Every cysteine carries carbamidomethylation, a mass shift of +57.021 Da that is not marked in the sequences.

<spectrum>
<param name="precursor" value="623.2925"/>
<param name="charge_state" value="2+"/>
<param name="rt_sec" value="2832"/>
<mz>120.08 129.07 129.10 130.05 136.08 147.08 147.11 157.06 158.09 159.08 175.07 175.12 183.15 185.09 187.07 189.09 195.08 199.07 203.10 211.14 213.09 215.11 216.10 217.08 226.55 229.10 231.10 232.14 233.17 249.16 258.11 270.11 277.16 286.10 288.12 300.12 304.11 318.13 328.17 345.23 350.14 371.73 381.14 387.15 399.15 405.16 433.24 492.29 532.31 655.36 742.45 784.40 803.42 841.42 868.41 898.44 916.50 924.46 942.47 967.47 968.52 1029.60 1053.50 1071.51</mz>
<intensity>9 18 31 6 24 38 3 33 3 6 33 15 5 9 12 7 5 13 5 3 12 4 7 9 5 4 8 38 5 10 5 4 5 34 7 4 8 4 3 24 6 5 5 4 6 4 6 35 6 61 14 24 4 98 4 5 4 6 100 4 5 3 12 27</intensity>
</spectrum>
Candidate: SSETGEYFIGR
How sure: 0.99
Alternatives: none in contention
Mods: none; Calculated mass: 1244.5673 Da; Intensity explained: 79%; Cleavages seen: 9 of 10; Taxon: Fervidobacterium pennivorans
Annotated peaks: imm. F = 120.08, imm. Y = 136.08, a(2) = 147.08, b(2)-18 = 157.06, y(1)-17 = 158.09, int(TG) = 159.08, b(2) = 175.07, y(1) = 175.12, int(GE) = 187.07, int(SE-28) = 189.09, int(SE-18) = 199.07, int(ET-28) = 203.10, int(ET-18) = 213.09, y(2)-17 = 215.11, int(SE) = 217.08, int(ET) = 231.10, y(2) = 232.14, int(ETG-18) = 270.11, b(3)-18 = 286.10, int(ETG) = 288.12, int(SET-18) = 300.12, b(3) = 304.11, int(SET) = 318.13, y(3) = 345.23, int(GEY) = 350.14, b(4)-18 = 387.15, b(4) = 405.16, y(4) = 492.29, y(5) = 655.36, y(6) = 784.40, y(7) = 841.42, y(8)-18 = 924.46, y(8) = 942.47, y(9)-18 = 1053.50, y(9) = 1071.51

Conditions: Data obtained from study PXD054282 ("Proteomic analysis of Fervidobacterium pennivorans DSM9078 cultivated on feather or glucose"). The sample material stems from Fervidobacterium pennivorans DSM 9078. Conditions of this sample: strain: DSM 9078; genome: CP003260. Proteins were digested with trypsin. Acquired on Orbitrap Exploris 480.